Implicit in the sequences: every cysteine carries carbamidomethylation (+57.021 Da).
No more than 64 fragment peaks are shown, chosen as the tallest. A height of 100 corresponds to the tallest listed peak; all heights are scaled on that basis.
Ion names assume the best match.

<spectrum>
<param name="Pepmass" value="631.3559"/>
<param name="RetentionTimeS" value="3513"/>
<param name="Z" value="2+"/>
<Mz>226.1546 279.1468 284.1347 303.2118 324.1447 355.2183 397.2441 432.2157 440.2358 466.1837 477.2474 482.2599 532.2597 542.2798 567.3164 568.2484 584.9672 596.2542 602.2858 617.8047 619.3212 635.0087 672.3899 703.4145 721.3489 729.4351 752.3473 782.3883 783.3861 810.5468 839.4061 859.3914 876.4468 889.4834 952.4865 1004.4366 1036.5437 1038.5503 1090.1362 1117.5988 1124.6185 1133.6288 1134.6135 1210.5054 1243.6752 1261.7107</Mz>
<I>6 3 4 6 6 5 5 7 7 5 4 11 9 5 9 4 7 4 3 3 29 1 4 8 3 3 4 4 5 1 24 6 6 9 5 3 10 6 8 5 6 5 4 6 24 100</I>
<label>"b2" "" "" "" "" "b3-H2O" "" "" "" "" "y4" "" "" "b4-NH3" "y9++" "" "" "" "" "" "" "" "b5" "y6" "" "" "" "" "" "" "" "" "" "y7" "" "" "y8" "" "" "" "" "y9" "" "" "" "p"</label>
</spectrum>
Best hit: KPFWIINTSR
Estimated probability: 0.99
Modified residues: none | Molecular formula: C60H92N16O14 | Monoisotopic mass: 1260.6979 Da | Explained intensity: 41% | Bond coverage: 6 of 9 | Taxon: Flavobacterium johnsoniae

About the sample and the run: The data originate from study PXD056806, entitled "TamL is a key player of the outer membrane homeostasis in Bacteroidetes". Source species: Flavobacterium johnsoniae. Experimental condition: medium: CYE medium. Protease: trypsin. Recorded on timsTOF Pro.